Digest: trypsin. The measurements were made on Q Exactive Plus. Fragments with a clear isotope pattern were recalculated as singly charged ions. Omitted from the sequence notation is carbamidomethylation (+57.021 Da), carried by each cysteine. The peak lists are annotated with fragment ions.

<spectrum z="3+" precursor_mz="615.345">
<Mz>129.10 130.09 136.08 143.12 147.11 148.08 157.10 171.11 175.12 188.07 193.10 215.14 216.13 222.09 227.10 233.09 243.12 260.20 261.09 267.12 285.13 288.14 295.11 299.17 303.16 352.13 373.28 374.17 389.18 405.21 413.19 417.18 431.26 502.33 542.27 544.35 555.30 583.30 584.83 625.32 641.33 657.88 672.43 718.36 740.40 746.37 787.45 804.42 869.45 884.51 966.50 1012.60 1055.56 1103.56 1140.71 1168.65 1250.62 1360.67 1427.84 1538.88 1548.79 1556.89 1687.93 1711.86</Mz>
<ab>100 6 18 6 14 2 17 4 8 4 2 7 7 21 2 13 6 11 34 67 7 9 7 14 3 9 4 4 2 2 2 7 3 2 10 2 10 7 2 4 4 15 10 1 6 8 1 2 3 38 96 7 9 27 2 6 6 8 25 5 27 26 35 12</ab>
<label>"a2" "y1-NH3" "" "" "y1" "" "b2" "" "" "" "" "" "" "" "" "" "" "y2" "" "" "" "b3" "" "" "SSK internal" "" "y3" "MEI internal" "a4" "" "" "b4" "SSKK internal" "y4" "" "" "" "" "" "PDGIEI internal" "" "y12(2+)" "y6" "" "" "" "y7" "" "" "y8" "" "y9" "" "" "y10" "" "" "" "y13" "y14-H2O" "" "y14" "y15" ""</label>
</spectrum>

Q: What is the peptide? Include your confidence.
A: GVMEISSKKPDGIEIIK
Estimated probability: 99%
Alternative assignments: -

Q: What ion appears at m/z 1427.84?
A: m/z 1427.84 is identified as y13, representing the last 13 residues (ISSKKPDGIEIIK), charge 1+.

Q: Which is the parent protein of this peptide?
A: Translation initiation factor 2 subunit alpha (eIf-2a, A0A060HM31), residues 181 to 197.

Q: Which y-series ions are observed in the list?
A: y1, y2, y3, y4, y6, y7, y8, y9, y10, y12, y13, y14 and y15.